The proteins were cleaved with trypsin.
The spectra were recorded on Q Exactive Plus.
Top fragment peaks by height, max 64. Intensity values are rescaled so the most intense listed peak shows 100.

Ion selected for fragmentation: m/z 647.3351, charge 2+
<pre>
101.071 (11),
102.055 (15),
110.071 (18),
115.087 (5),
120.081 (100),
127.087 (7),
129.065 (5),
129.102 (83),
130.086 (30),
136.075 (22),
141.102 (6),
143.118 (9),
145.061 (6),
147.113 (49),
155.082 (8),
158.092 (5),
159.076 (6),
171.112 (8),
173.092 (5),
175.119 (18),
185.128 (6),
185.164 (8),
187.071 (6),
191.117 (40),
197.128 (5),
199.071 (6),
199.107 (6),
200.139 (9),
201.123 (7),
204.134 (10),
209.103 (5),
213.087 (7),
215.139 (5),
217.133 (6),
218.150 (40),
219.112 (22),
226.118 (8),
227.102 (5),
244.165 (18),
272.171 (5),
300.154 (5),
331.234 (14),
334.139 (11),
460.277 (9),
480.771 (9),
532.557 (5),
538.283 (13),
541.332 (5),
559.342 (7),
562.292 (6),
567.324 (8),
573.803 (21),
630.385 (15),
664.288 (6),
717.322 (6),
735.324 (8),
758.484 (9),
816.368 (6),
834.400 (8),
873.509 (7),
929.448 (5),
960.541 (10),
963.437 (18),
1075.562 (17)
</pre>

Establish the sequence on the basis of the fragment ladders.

Charge 2+ and m/z 647.3351 put the neutral mass of the precursor at 1292.656 Da.

y series, read from the C-terminus, beginning at water plus a proton (19.018):
y1 147.113: +128.095 = K
y2 218.150: +71.037 = A
y3 331.234: +113.084 = L/I
y4 460.277: +129.043 = E
y5 559.342: +99.065 = V
y6 630.385: +71.043 = A
y7 758.484: +128.099 = K
y8 873.509: +115.025 = D
y9 960.541: +87.032 = S
y10 1075.562: +115.021 = D
From: last y ion; to: whole peptide (MH+); difference: 218.10 = tentatively A + F, order unknown

Reading from the N-terminal end, the b series starts at a proton (1.007):
b2 219.112: +218.105 = tentatively A + F, order unknown
b3 334.139: +115.027 = D
b(n) 664.288: +330.149 = an open gap
b(n) 735.324: +71.036 = A
b(n) 834.400: +99.076 = V
b(n) 963.437: +129.037 = E
MH+ less water exceeds the last b ion by 312.22, corresponding to possibly R + R

So far the sequence reads [218.105]DSDKAVELAK, with masses in place of the unread parts. Leu and Ile weigh the same, so both are written L.

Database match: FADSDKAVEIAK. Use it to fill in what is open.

FA weighs 218.106, for the gap of 218.105.
Its calculated mass is 1292.661 Da, and the precursor gives 1292.656.

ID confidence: high, 99%
Peaks accounted for:
y1: 147.113
y2: 218.150
y3: 331.234
y4: 460.277
y5: 559.342
y6: 630.385
y7: 758.484
y8: 873.509
y9: 960.541
y9(2+): 480.771
y10: 1075.562
y10(2+): 538.283
y11(2+): 573.803
b2: 219.112
b3: 334.139
b6: 664.288
b7: 735.324
b8: 834.400
b9: 963.437
y1-18: 129.102
y1-17: 130.086
y2-18: 200.139
y2-17: 201.123
y5-18: 541.332
b7-18: 717.322
a2: 191.117
int AV-28: 143.118
int AD-28: 159.076
int AV: 171.112
int IA: 185.128
int AD: 187.071
int AVE: 300.154
E immonium: 102.055
F immonium: 120.081